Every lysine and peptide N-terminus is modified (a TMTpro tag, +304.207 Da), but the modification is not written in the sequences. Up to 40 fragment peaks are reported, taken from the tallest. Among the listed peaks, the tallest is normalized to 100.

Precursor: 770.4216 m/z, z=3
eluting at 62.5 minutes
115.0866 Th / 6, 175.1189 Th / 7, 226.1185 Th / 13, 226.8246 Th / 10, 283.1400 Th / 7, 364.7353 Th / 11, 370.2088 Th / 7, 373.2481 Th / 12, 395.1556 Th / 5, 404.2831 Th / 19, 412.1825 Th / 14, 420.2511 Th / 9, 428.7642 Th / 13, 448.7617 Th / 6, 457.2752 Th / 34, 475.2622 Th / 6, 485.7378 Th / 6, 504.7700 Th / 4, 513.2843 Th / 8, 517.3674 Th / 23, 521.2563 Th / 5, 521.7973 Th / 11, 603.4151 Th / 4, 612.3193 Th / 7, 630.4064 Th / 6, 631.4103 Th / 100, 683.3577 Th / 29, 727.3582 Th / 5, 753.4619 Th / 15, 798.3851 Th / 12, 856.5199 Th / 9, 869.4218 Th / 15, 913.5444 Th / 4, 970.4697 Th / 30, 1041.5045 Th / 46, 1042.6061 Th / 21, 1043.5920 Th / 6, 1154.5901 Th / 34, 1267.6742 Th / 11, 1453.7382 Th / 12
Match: VINPQGEIIATADAHQATR
Certainty: 99%
Monoisotopic mass: 2308.2460 Da
Precursor mass error: -1.3 ppm
Bonds covered: 15 of 18
Observed mass: 2308.243 Da
Marked peaks: 175.1189 [y1], 226.1185 [int(PQ)], 283.1400 [int(PQG)], 404.2831 [b1], 412.1825 [int(PQGE)], 475.2622 [y4], 485.7378 [y9^2+], 517.3674 [b2], 521.2563 [y10^2+], 603.4151 [a3], 612.3193 [y5], 631.4103 [b3], 683.3577 [y6], 798.3851 [y7], 856.5199 [b5], 869.4218 [y8], 913.5444 [b6], 970.4697 [y9], 1041.5045 [y10], 1154.5901 [y11], 1267.6742 [y12], 1453.7382 [y14]

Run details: The enzyme used for digestion was trypsin. Which instrument? Orbitrap Fusion Lumos.